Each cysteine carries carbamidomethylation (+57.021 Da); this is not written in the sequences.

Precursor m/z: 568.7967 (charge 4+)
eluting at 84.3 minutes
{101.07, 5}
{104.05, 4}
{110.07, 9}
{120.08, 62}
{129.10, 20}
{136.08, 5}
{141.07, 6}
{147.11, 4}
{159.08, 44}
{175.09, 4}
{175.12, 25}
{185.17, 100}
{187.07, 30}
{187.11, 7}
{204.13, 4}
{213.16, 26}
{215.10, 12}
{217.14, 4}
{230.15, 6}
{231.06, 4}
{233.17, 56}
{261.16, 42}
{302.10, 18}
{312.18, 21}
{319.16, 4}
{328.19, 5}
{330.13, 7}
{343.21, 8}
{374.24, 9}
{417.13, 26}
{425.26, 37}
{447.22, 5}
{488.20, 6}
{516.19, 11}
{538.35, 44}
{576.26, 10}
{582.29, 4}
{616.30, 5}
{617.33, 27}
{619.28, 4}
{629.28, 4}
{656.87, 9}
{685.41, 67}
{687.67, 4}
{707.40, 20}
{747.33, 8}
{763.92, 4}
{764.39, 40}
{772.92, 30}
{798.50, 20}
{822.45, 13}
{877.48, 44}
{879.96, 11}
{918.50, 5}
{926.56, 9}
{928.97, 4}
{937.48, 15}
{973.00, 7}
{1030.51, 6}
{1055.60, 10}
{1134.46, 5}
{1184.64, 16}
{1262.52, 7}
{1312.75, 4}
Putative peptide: LVDADDVMTKEEQIFLLHR
ID confidence: 0.99
Chemical formula: C100H162N26O32S | Bond coverage: 17 of 18 | Protein: Parathyroid hormone/parathyroid hormone-related peptide receptor (PTH1R, Q03431) | Protein positions: 25-43 | Species: Homo sapiens | Measured neutral mass: 2271.158 Da | Stretches of unproven order: L1-V2
Assigned peaks:
  101.07 imm Q
  104.05 imm M
  110.07 imm H
  120.08 imm F
  159.08 internal-DA-CO
  175.12 y1+
  185.17 a2+
  187.07 internal-DA
  187.11 internal-VD-CO
  213.16 b2+
  215.10 internal-VD
  230.15 internal-TK
  231.06 internal-DD
  261.16 y4-NH3++
  302.10 internal-DAD
  312.18 y2+
  328.19 b3+
  330.13 internal-DDV
  343.21 y5++
  374.24 internal-IFL
  417.13 internal-DADD
  425.26 y3+
  538.35 y4+
  629.28 b6+
  656.87 y10++
  685.41 y5+
  707.40 y11++
  763.92 y12-H2O++
  772.92 y12++
  798.50 y6+
  822.45 y13++
  879.96 y14++
  926.56 y7+
  937.48 y15++
  973.00 y16++
  1030.51 y17++
  1055.60 y8+
  1184.64 y9+
  1312.75 y10+

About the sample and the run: Derived from Homo sapiens. Sample details: material: kidney tissue; method: LC-MS/MS, Q Exactive HF. Note that fragmentation was by HCD.